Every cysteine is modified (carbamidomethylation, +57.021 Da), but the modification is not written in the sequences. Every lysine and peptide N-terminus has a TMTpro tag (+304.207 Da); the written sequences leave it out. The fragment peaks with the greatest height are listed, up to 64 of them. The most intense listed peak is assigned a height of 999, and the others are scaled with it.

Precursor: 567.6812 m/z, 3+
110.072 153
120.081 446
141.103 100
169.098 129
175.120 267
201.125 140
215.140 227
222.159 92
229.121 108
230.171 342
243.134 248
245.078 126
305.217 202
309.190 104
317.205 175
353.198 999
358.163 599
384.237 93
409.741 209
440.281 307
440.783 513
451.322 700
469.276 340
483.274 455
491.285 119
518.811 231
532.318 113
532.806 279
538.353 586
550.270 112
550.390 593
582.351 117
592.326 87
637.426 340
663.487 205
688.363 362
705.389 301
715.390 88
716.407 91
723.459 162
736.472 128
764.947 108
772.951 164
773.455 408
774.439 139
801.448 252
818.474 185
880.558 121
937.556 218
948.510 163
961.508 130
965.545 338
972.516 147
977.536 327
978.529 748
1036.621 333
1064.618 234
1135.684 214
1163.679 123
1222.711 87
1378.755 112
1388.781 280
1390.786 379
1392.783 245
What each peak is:
mz,ion
451.322,y1 +K
538.353,y2 +S
637.426,y3 +V
705.389,b3 +RED
353.198,b3(2+)
818.474,b4 +L
409.741,b4(2+)
965.545,b5 +F
483.274,b5(2+)
1064.618,b6 +V
532.806,b6(2+)
1163.679,b7 +V
582.351,b7(2+)
1222.711,y8-H2O
688.363,b3-NH3
801.448,b4-NH3
948.510,b5-NH3
1036.621,a6
1135.684,a7
358.163,internal-EDL
120.081,Imm-F
305.217,tag ion
Ranked matches: {"REDLFVVSK": 0.99}
Modifications: only the fixed ones
Elemental formula: C65[13C]14H131N15[15N]4O21
Monoisotopic mass: 1700.0118 Da
Error: +5.9 ppm
Explained intensity: 46%
Backbone bonds with an ion: 6 of 8
Source protein: 1,5-anhydro-D-fructose reductase (Akr1e2, Q9DCT1)
Organism: Mus musculus

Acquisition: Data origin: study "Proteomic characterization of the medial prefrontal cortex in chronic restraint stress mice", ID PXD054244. Derived from Mus musculus. The sample: material: medial prefrontal cortex. Protease used: trypsin. Acquisition was done on Orbitrap Fusion Lumos.